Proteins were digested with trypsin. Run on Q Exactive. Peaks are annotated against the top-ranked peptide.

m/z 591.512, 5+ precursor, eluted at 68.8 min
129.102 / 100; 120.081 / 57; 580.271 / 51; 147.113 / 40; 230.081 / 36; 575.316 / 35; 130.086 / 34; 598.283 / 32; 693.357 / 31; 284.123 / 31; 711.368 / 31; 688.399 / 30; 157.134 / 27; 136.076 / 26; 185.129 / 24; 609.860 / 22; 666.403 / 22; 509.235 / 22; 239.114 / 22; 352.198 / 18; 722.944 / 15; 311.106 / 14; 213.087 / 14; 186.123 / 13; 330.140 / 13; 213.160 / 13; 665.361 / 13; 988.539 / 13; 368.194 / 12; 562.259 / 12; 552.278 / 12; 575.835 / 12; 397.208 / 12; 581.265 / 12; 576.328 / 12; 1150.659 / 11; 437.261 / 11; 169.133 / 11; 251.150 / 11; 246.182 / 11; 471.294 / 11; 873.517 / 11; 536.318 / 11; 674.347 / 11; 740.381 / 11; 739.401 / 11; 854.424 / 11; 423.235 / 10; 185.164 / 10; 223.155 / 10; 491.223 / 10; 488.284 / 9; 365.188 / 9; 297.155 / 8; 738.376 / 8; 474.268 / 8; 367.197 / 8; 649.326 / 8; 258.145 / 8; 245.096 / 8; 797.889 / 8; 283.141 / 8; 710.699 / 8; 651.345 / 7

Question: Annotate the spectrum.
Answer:
| m/z | ion |
|---|---|
| 147.113 | y1 |
| 246.182 | y2 |
| 488.284 | y5 |
| 575.316 | y6 |
| 688.399 | y7 |
| 873.517 | y9 |
| 437.261 | y9^2+ |
| 988.539 | y10 |
| 740.381 | y14^2+ |
| 797.889 | y15^2+ |
| 854.424 | y16^2+ |
| 649.326 | y18^3+ |
| 710.699 | y20^3+ |
| 598.283 | b6 |
| 711.368 | b7 |
| 129.102 | y1-H2O |
| 130.086 | y1-NH3 |
| 297.155 | b3-H2O |
| 509.235 | b5-H2O |
| 580.271 | b6-H2O |
| 693.357 | b7-H2O |
| 157.134 | internal AI-CO |
| 185.129 | internal AI |
| 186.123 | internal GK |
| 213.087 | internal PD |
| 223.155 | internal HI-CO |
| 239.114 | internal TH |
| 251.150 | internal HI |
| 258.145 | internal ISG |
| 284.123 | internal PDA |
| 330.140 | internal SGNA |
| 352.198 | internal LTH |
| 397.208 | internal PDAI |
| 423.235 | internal ALTH |
| 120.081 | F immonium |

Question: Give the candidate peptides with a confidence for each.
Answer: EGKPDAIIALTHIDSFQEDGKISGNAVK - 99%

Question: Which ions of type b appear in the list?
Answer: b6 and b7.

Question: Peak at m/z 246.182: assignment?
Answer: The identity of the m/z 246.182 peak is y2: the last 2 residues (VK), charge 1+.

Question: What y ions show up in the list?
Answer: y1, y2, y5, y6, y7, y9, y10, y14, y15, y16, y18 and y20.